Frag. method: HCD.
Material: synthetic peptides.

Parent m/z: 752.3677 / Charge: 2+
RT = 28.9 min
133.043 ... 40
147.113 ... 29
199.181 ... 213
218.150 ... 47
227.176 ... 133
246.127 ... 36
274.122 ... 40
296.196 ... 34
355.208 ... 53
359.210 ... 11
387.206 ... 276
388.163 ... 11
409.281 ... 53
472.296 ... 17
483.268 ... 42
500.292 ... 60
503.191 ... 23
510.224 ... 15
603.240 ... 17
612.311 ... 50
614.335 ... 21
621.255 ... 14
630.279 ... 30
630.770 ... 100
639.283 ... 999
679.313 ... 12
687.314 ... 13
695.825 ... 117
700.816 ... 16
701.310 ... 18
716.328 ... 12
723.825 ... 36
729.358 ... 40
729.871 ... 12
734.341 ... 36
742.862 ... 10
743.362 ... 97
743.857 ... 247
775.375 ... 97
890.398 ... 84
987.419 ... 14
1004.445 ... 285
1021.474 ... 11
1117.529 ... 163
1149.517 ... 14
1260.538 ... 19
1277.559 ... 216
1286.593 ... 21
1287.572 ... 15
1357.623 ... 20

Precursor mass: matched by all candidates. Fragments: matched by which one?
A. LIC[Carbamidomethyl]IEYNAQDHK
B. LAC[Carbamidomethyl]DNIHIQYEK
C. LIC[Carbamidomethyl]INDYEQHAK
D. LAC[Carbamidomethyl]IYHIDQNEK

Candidate C: LIC[Carbamidomethyl]INDYEQHAK. Matches among the b and y ions: 11 for A, 5 for B, 22 for C and 4 for D.

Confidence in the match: 99%
Fragment annotation: 147.113 [y1 +K], 218.150 [y2 +A], 355.208 [y3 +H], 483.268 [y4 +Q], 612.311 [y5 +E], 775.375 [y6 +Y], 890.398 [y7 +D], 1004.445 [y8 +N], 1117.529 [y9 +I], 1277.559 [y10 +C[Carbamidomethyl]], 639.283 [y10^2+], 695.825 [y11^2+ +I], 227.176 [b2 +LI], 387.206 [b3 +C[Carbamidomethyl]], 500.292 [b4 +I], 614.335 [b5 +N], 729.358 [b6 +D], 1021.474 [b8 +YE], 1149.517 [b9 +Q], 1286.593 [b10 +H], 1357.623 [b11 +A], 679.313 [b11^2+], 987.419 [y8-17], 1260.538 [y10-17], 630.279 [y10-18^2+], 630.770 [y10-17^2+], 687.314 [y11-17^2+], 199.181 [a2], 359.210 [a3], 472.296 [a4], 743.362 [prec-18^2+], 743.857 [prec-17^2+], 246.127 [internal IC[Carbamidomethyl]-28], 274.122 [internal IC[Carbamidomethyl]], 388.163 [internal C[Carbamidomethyl]IN], 503.191 [internal C[Carbamidomethyl]IND], 133.043 [imm C(cam)]